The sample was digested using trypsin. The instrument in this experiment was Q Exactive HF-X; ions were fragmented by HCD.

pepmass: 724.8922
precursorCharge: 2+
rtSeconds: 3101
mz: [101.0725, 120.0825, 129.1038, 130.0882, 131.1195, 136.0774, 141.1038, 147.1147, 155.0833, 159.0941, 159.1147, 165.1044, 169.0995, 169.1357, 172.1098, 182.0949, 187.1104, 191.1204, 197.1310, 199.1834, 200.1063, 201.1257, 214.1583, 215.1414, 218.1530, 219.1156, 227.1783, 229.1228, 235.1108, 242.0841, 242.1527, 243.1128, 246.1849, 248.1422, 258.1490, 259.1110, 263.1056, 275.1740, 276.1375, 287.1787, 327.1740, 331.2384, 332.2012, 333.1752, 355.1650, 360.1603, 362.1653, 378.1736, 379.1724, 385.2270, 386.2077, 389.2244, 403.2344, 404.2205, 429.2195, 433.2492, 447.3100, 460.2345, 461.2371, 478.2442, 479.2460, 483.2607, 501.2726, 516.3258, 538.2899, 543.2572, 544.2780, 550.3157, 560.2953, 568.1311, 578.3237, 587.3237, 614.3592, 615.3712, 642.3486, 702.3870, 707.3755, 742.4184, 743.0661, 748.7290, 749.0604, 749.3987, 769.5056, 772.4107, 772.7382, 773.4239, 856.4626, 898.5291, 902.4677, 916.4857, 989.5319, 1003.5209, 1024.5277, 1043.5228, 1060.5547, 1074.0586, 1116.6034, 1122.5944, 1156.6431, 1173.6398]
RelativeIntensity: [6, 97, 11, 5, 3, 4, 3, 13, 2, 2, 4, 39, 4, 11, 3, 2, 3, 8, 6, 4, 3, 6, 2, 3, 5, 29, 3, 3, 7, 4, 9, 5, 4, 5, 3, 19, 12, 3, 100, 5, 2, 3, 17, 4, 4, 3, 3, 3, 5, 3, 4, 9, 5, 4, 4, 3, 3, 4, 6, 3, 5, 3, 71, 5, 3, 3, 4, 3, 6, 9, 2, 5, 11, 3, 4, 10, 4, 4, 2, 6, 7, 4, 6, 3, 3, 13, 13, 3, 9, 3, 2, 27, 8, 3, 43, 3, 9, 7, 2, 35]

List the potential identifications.
FQIGFNQLPAGEK, very strong, 99%

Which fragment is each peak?
147.11,y1 +K
404.22,y4 +AGE
501.27,y5 +P
614.36,y6 +L
742.42,y7 +Q
856.46,y8 +N
1060.55,y10 +GF
1173.64,y11 +I
587.32,y11++
276.14,b2 +FQ
389.22,b3 +I
1116.60,b10
129.10,y1-H2O
130.09,y1-NH3
258.15,y2-H2O
386.21,y4-H2O
483.26,y5-H2O
1043.52,y10-NH3
578.32,y11-H2O++
642.35,y12-H2O++
259.11,b2-NH3
429.22,b4-NH3
248.14,a2
141.10,int PA-CO
169.10,int PA
214.16,int QI-CO
242.15,int QI
243.11,int NQ
355.17,int PAGE
101.07,imm. Q
120.08,imm. F
Further peaks fit a co-eluting peptide: FAILTEAGEIQQK, charge 2, m/z 724.40; its peaks: b2 219.12, y2 275.17, b3 332.20, y3 403.23, y6 702.39, y7 773.42, y8 902.47, y9 1003.52